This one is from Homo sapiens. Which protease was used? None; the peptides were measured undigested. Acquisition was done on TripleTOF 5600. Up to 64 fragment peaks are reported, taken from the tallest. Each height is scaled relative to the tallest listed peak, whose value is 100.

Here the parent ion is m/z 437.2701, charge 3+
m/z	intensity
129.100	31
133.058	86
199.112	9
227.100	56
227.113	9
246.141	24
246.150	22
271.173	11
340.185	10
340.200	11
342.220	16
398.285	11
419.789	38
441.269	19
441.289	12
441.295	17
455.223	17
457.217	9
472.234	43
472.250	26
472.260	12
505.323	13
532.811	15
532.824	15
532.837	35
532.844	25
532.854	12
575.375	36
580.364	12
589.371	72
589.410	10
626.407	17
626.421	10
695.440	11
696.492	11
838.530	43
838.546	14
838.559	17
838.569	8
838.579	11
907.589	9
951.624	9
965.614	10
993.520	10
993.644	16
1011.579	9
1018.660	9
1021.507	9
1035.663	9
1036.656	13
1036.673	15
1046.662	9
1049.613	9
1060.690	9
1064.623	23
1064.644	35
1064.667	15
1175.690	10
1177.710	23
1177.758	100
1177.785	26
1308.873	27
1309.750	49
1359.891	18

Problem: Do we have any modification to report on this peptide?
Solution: No modifications to list.

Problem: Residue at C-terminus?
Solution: Asparagine (N).

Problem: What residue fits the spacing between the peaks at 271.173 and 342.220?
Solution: For a gap of 71.047, the match is alanine (A), with residue mass 71.037.

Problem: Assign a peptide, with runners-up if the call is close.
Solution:
  AAKAVGKVIPELN (almost certain, 99%)

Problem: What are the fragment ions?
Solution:
133.058,y(1)
246.141,y(2)
271.173,b(3)
340.185,internal IPE
342.220,b(4)
419.789,b(9)++
441.289,b(5)
455.223,y(4)-NH3
472.234,y(4)
532.824,b(11)++
575.375,y(11)-H2O++
580.364,b(12)-H2O++
589.371,b(12)++
626.407,b(7)
838.546,b(9)
1036.656,a(11)
1046.662,b(11)-H2O
1064.644,b(11)
1177.710,b(12)

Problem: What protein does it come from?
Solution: Glyceraldehyde-3-phosphate dehydrogenase (GAPDH, P04406), residues 213 to 225.

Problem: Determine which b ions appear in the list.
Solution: b3, b4, b5, b7, b9, b11 and b12.

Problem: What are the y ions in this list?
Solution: y1, y2 and y4.